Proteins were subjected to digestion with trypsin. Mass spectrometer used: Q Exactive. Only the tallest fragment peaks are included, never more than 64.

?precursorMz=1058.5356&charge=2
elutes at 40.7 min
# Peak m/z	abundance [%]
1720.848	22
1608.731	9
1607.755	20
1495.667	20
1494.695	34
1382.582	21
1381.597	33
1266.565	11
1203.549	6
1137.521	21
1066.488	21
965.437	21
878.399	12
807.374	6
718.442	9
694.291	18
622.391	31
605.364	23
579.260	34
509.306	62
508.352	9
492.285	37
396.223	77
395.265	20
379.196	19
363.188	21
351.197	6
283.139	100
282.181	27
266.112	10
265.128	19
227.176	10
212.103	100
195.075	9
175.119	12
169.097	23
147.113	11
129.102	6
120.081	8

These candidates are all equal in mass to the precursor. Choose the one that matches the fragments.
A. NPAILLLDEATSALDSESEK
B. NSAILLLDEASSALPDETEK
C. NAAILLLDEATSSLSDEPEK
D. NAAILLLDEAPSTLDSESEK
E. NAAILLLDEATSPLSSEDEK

(A)

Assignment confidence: 0.99
Fragment annotation: 129.102 [y1-H2O] | 147.113 [y1] | 169.097 [internal PA] | 195.075 [b2-NH3] | 212.103 [b2] | 227.176 [internal IL] | 265.128 [b3-H2O] | 266.112 [b3-NH3] | 282.181 [internal PAI] | 283.139 [b3] | 363.188 [y3] | 379.196 [b4-NH3] | 395.265 [internal PAIL] | 396.223 [b4] | 492.285 [b5-NH3] | 509.306 [b5] | 579.260 [y5] | 605.364 [b6-NH3] | 622.391 [b6] | 694.291 [y6] | 718.442 [b7-NH3] | 807.374 [y7] | 878.399 [y8] | 965.437 [y9] | 1066.488 [y10] | 1137.521 [y11] | 1266.565 [y12] | 1381.597 [y13] | 1494.695 [y14] | 1607.755 [y15] | 1720.848 [y16]